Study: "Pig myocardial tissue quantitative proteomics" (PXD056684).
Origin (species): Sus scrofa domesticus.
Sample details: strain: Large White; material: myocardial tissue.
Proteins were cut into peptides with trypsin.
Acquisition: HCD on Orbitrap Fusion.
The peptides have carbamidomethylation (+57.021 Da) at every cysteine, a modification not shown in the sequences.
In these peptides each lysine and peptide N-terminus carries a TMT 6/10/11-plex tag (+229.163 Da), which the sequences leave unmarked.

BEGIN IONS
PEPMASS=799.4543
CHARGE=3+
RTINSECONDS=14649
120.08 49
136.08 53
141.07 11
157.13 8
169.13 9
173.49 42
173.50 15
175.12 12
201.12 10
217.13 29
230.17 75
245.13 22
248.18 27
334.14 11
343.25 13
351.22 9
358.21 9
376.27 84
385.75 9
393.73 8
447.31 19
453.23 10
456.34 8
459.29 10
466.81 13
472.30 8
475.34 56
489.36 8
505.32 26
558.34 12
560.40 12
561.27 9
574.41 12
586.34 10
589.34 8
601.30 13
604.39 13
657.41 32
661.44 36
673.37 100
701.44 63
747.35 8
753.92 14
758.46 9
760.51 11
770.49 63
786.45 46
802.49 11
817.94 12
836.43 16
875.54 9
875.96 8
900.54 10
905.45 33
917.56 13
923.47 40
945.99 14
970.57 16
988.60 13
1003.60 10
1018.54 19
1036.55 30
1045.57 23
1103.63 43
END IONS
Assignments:
- y_1, 376.27
- y_2, 475.34
- y_3, 574.41
- y_4, 661.44
- y_5, 760.51
- y_6, 875.54
- y_8, 1003.60
- b_2, 472.30
- b_3, 586.34
- b_4, 673.37
- b_5, 836.43
- b_6, 923.47
- b_7, 1036.55
- b_6-H2O, 905.45
- b_7-H2O, 1018.54
- a_3, 558.34
- internal SI, 201.12
- internal PF-CO, 217.13
- internal PF, 245.13
- internal IPF, 358.21
- internal PFLGAD, 601.30
- Imm-F, 120.08
- Imm-Y, 136.08
- whole tag, 230.17
Peptide call: ELNSYSIPFLGADVSVVK (confidence 99%)
Mods: only the fixed ones; Theoretical neutral mass: 2395.3405 Da; Matched intensity: 51%; Bonds covered: 13 of 17; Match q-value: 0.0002; Order taken from the database: E1-L2, P8-L10, G11-A12